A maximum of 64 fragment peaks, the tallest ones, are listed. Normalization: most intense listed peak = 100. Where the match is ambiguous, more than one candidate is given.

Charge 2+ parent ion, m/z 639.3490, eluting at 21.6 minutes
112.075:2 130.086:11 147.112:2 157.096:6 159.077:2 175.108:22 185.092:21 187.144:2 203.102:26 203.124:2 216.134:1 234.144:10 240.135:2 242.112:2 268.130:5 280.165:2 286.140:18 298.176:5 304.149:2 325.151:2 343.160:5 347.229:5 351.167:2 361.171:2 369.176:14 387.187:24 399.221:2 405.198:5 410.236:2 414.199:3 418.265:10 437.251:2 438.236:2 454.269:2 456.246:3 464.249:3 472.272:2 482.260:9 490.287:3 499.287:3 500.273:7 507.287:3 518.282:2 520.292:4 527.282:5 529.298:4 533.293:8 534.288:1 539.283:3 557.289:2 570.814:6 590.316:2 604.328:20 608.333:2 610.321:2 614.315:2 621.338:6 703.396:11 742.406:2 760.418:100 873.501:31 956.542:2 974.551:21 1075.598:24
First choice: TTTTIGVADALSK
Confidence in the match: almost certain, 99%
Mods: none; Monoisotopic mass: 1276.6874 Da; Share of listed intensity explained: 79%; Cleavages seen: 11 of 12; Protein: Formate--tetrahydrofolate ligase (fhs, A0A4P9C900); Position in protein: 73-85; Organism: Eubacterium maltosivorans; Observed mass: 1276.683 Da
Labelled peaks: y1-NH3 at 130.09, y1 at 147.11, GV internal at 157.10, a2 at 175.11, b2-H2O at 185.09, b2 at 203.10, y2-H2O at 216.13, y2 at 234.14, b3-H2O at 286.14, b3 at 304.15, GVAD internal at 343.16, y3 at 347.23, b4-H2O at 387.19, b4 at 405.20, y4 at 418.27, y9^2 at 437.25, a5 at 490.29, b5-H2O at 500.27, b5 at 518.28, y11-H2O^2 at 529.30, y5 at 533.29, b6-H2O at 557.29, y6 at 604.33, y7 at 703.40, y8-H2O at 742.41, y8 at 760.42, y9 at 873.50, y10-H2O at 956.54, y10 at 974.55, y11 at 1075.60

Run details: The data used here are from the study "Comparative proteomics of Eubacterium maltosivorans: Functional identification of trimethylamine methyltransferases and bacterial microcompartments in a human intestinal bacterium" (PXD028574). Sample organism: Eubacterium maltosivorans. Digestion enzyme: trypsin. The spectra come from Orbitrap Exploris 480, and fragmentation was by HCD.